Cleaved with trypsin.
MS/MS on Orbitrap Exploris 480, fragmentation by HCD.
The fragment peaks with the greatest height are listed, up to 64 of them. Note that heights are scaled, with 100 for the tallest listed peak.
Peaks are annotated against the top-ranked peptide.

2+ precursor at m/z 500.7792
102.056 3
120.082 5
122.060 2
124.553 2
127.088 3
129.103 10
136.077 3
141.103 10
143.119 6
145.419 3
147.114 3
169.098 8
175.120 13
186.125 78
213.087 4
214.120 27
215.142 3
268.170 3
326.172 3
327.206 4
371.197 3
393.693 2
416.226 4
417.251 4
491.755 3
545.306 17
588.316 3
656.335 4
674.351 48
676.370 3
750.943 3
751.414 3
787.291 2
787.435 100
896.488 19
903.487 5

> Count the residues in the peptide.
Number of residues: 8.

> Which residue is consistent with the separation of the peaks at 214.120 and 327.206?
A difference of 113.086 is observed; it matches leucine or isoleucine (L/I), residue mass 113.084.

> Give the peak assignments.
y1 +R at 175.120, y3 +LE at 417.251, y4 +Q at 545.306, y5 +E at 674.351, y6 +I at 787.435, b2 +NV at 214.120, b3 +I at 327.206, y5-18 at 656.335, a2 at 186.125, int(IEQ) at 371.197, imm E at 102.056

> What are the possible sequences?
NVIEQLER (very strong)

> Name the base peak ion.
m/z 787.435 corresponds to y6, i.e. the last 6 residues (IEQLER), charge 1+.